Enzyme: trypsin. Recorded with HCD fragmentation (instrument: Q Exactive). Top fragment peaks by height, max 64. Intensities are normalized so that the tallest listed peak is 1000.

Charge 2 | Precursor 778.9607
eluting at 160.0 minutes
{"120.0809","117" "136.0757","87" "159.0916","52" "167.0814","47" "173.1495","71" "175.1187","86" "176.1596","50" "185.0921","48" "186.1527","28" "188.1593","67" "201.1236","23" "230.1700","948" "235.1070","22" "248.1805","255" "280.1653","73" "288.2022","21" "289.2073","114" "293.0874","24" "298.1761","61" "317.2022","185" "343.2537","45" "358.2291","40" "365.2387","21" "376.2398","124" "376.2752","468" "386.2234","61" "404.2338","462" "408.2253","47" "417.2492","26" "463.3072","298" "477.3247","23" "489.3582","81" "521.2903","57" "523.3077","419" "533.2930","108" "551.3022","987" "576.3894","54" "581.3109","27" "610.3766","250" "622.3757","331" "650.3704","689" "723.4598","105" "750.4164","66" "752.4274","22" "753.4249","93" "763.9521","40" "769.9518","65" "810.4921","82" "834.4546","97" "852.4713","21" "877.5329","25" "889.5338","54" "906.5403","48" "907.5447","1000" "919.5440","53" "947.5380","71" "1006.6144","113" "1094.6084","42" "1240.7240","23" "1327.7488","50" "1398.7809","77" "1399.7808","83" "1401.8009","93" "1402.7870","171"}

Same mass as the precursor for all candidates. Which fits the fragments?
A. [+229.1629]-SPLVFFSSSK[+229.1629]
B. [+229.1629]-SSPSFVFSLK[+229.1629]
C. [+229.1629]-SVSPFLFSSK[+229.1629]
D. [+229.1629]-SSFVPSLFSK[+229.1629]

Option D. Count of matched b and y ions: 5 for A, 8 for B, 6 for C and 15 for D.

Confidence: very strong
Labelled peaks: Imm-F (120.0809), int PS-H2O (167.0814), int PS (185.0921), int SL (201.1236), cleaved tag (230.1700), int SF (235.1070), int PSL-H2O (280.1653), a1 (289.2073), int PSL (298.1761), b1 (317.2022), a2 (376.2398), y1 (376.2752), b2-H2O (386.2234), b2 (404.2338), y2 (463.3072), a3 (523.3077), b3-H2O (533.2930), b3 (551.3022), y3 (610.3766), a4 (622.3757), b4 (650.3704), y4 (723.4598), prec-H2O++ (769.9518), y5 (810.4921), b6 (834.4546), y6-H2O (889.5338), y6 (907.5447), a7 (919.5440), b7 (947.5380), y7 (1006.6144), b8 (1094.6084), y9 (1240.7240)